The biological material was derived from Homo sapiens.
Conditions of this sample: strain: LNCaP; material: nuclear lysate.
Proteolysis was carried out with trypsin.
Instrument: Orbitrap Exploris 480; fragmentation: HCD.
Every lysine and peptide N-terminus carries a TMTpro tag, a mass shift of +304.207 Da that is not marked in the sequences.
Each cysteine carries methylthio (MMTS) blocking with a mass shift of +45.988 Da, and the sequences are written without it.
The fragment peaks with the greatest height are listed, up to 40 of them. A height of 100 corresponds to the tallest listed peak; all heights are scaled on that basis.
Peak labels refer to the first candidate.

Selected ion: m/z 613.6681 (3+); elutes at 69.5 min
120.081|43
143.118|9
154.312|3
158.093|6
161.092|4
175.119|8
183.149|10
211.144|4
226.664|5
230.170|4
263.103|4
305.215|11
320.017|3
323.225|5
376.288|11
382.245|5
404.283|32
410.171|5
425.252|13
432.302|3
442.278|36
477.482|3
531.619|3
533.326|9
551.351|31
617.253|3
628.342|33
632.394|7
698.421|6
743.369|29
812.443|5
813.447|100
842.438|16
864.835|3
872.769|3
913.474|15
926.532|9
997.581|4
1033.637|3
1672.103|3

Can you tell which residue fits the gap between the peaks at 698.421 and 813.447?
They sit 115.026 apart, and that matches aspartate (D) (residue mass 115.027).

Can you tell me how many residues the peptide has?
The peptide has 14 residues.

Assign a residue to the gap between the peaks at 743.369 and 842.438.
Observed difference: 99.069. Matching residue: valine (V). Residue mass: 99.068.

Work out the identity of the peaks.
175.119 = y1 +R | 442.278 = y4 +PLG | 628.342 = y6 +GE | 743.369 = y7 +D | 842.438 = y8 +V | 913.474 = y9 +A | 404.283 = b1 +V | 551.351 = b2 +F | 698.421 = b3 +F | 813.447 = b4 +D | 926.532 = b5 +I | 158.093 = y1-NH3 | 425.252 = y4-NH3 | 376.288 = a1 | 183.149 = int. PL-CO | 211.144 = int. PL | 263.103 = int. FD | 410.171 = int. FFD | 120.081 = imm. F | 305.215 = intact tag

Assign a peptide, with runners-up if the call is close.
  VFFDIAVDGEPLGR | confident, 99%

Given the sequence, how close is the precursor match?
We calculate m/z 613.6706, so the error is -4.0 ppm.

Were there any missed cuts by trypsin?
Count: 0.